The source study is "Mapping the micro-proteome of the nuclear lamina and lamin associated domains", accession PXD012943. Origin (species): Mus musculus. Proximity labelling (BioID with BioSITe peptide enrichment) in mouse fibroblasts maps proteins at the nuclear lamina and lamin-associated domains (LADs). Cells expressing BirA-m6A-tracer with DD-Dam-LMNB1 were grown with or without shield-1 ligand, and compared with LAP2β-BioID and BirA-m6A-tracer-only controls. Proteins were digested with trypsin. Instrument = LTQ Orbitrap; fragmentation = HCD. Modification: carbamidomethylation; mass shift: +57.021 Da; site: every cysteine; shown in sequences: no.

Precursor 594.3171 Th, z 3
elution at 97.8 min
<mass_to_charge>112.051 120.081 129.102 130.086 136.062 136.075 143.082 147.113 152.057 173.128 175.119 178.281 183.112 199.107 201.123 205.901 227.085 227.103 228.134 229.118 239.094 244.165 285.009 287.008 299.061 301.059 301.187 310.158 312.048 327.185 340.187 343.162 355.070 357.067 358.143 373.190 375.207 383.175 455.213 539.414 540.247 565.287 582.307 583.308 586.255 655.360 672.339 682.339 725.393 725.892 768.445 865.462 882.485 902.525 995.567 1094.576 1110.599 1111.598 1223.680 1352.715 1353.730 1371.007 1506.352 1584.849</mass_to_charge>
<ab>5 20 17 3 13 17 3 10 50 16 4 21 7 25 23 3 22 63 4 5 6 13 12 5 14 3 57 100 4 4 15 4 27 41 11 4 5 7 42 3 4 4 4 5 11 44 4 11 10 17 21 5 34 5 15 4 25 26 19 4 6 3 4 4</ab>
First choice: ISMPEIDLNLK[+226.0776]GPK - 90%
Modified residues: biotinylation on K11
Elemental formula: C79H133N19O23S2
Calculated mass: 1779.9263 Da
Backbone bonds with an ion: 12 of 13
From protein: AHNAK nucleoprotein (Ahnak, E9Q616)
Position in protein: 4035-4048
Observed mass: 1779.929 Da
Residues the ladder does not order: I1-S2
Ion assignments: y1 = 147.113; y2 = 244.165; y3 = 301.187; y4 = 655.360; y5 = 768.445; y6 = 882.485; y7 = 995.567; y8 = 1110.599; y9 = 1223.680; y10 = 1352.715; y11++ = 725.393; b2 = 201.123; y1-H2O = 129.102; y1-NH3 = 130.086; y6-NH3 = 865.462; b2-H2O = 183.112; b5-H2O = 540.247; a2 = 173.128; int PEI = 340.187; int DLN = 343.162; int MPE = 358.143; int PEID = 455.213; int NLK[+226.0776] = 582.307; int PEIDLN = 682.339; y11++ iso1 = 725.892; y8 iso1 = 1111.598; y10 iso1 = 1353.730